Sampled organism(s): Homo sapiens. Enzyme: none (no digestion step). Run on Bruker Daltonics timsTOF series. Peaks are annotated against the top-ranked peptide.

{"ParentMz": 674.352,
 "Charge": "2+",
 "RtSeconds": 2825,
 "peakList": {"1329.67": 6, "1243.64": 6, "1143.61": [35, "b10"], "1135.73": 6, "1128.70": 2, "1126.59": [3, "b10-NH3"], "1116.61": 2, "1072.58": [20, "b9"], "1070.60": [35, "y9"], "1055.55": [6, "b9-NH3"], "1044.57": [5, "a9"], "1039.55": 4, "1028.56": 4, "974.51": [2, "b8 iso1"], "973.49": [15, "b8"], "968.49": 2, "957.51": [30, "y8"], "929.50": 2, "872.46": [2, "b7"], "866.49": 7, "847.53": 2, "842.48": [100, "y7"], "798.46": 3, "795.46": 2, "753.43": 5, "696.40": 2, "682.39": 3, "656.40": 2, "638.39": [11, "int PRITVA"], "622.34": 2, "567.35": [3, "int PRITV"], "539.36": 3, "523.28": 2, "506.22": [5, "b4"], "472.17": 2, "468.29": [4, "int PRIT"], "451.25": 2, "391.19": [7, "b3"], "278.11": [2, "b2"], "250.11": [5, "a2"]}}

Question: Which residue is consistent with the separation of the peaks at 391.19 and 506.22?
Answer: For a gap of 115.03, the match is aspartate (D), with residue mass 115.03.

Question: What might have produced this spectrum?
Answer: NYLDPRITVAW (near certain)

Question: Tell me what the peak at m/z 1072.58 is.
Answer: It is b9 at m/z 1072.58: the first 9 residues (NYLDPRITV), charge 1+.

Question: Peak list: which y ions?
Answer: y7, y8 and y9.